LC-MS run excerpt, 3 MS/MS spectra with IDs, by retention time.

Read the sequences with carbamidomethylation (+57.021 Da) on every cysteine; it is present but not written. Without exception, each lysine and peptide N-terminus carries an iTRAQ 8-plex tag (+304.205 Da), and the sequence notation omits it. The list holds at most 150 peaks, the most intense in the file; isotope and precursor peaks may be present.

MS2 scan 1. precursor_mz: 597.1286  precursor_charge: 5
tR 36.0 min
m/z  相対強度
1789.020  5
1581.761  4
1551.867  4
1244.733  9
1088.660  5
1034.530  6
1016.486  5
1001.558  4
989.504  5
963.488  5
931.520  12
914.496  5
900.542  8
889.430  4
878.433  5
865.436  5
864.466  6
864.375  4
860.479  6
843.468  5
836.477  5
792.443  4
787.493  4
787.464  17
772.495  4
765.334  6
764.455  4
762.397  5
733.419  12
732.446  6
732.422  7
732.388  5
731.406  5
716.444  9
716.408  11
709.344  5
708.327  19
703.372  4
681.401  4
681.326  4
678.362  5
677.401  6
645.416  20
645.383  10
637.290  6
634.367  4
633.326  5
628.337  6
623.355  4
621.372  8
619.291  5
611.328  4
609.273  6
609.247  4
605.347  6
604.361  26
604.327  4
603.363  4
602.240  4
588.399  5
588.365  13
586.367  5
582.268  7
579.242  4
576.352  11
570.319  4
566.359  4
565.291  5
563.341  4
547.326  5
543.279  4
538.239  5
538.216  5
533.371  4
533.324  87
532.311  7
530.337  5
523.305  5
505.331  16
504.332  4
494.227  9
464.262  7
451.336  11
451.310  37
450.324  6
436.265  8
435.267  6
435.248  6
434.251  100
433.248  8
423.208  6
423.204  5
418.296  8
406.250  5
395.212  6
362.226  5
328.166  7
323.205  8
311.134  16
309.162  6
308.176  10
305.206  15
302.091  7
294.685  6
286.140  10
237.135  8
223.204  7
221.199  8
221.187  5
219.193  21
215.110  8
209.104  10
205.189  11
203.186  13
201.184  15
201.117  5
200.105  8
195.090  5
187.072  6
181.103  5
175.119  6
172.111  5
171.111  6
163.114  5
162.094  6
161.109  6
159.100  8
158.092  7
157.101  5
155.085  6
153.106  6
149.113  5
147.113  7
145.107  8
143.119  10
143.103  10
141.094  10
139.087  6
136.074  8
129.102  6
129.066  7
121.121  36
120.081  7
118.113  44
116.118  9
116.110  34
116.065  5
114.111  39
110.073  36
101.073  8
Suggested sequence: EVAQQAVDADVHAVGVSTLAAGHK, 99%
Matched peaks:
ion	m/z
b1+	434.25
b2+	533.32
tag reporter	118.11
tag reporter	114.11
y1+	451.31
tag reporter	121.12
imm. H	110.07
tag reporter	116.11
b3+	604.36
y5+	787.46
a2+	505.33
b6+	931.52
int. AVD	286.14
y10+	1244.73
tag reporter	116.12
y4+	716.44
y3++	323.21
imm. Q	101.07
int. AAG	200.11
y6+	900.54
b4+	732.42
b5+	860.48
b5-NH3+	843.47
b6-NH3+	914.50
y13+	1551.87

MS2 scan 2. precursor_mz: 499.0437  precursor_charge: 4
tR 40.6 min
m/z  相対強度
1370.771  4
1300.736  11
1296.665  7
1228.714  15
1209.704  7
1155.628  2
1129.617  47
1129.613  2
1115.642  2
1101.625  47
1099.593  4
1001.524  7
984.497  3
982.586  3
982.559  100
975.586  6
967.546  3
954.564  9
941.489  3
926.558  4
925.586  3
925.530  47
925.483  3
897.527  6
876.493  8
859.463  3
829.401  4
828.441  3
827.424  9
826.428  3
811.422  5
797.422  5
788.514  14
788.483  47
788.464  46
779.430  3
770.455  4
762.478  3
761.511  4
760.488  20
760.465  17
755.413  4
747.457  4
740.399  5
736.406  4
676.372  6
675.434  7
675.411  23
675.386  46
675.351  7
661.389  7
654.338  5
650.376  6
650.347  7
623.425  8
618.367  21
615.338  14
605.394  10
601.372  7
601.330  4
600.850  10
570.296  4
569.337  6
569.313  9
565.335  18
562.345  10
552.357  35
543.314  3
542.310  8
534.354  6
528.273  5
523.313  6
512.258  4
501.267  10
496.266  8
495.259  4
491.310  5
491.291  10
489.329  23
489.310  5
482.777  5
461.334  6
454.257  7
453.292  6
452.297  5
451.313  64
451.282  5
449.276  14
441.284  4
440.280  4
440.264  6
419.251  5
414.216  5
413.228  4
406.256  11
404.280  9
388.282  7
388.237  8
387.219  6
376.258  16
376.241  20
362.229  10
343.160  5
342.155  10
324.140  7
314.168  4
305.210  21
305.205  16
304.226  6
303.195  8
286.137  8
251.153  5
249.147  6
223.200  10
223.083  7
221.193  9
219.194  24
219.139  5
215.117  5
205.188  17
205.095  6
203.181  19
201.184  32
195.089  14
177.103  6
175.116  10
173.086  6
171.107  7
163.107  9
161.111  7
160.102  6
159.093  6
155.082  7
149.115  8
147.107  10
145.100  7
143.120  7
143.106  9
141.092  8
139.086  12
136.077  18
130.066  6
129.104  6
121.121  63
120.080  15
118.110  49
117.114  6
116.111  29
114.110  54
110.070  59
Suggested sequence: ALEGLHGFVAAATK, 99%
Matched peaks:
ion	m/z
b7+	982.56
y1+	451.31
tag reporter	121.12
imm. H	110.07
tag reporter	114.11
tag reporter	118.11
b8+	1129.62
a8+	1101.63
b5+	788.48
b6+	925.53
b4+	675.39
y2+	552.36
tag reporter	116.11
b2+	489.33
intact tag	305.21
b3+	618.37
b1+	376.24
b9+	1228.71
y10-H2O+	1300.74
y3-H2O+	605.39
int. HGF	342.16
a7+	954.56
y3-H2O++	303.20
b6-H2O++	454.26
y10+++	440.26
b10++	650.38
tag reporter	117.11
a2+	461.33
y2-H2O+	534.35
b7-H2O++	482.78
int. HGF isotope	343.16
y5-H2O+	747.46
b11+	1370.77
b5-H2O+	770.46

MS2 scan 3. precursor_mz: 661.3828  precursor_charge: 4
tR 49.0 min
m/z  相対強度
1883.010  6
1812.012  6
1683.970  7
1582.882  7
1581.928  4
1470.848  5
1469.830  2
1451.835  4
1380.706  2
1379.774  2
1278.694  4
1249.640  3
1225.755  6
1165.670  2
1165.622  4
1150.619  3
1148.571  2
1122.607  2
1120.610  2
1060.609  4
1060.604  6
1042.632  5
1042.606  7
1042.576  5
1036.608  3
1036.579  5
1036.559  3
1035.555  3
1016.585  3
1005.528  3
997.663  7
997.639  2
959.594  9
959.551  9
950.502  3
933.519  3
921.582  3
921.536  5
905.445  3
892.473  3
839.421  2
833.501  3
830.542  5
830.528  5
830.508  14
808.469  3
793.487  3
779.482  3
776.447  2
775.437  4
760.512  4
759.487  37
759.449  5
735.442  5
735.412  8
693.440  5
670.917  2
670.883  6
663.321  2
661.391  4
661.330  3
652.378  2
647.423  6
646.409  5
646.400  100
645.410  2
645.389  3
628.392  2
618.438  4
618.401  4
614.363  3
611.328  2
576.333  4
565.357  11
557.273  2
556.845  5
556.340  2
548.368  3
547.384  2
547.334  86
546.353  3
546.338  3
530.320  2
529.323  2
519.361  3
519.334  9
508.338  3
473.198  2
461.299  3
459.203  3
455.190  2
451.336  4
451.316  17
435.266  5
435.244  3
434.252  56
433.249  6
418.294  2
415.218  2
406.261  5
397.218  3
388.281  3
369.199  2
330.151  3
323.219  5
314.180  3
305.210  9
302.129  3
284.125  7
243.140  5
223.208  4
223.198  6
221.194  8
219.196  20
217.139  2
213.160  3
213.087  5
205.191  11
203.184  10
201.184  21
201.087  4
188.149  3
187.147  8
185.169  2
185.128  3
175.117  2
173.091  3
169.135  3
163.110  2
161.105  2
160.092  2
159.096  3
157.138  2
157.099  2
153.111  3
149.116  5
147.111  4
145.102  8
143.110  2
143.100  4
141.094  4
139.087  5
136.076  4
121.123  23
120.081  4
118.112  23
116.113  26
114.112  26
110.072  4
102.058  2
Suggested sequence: EIVIAETLEDLDKNK, 99%
Matched peaks:
ion	m/z
b2+	547.33
b1+	434.25
b4+	759.49
tag reporter	116.11
tag reporter	114.11
tag reporter	121.12
tag reporter	118.11
y1+	451.32
y2+	565.36
intact tag	305.21
b6+	959.55
a2+	519.33
y7++	735.41
y9+	1683.97
b7-H2O+	1042.61
y3+	997.66
y5+	1225.76
a1+	406.26
y4++	556.85
b3+	646.41
b5+	830.53
a3+	618.40
y7-H2O+	1451.84
b7+	1060.61
y11-H2O++	933.52
int. TLED	459.20
int. IAET	415.22
b2-H2O+	529.32
y7+	1469.83
b3-H2O+	628.39

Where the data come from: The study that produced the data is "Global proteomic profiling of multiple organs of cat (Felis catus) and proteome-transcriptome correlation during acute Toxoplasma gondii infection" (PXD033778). In terms of species, the sample is from Felis catus. Sample conditions: time: 7 days post-infection. The protease used was trypsin. The instrument in this experiment was TripleTOF 5600.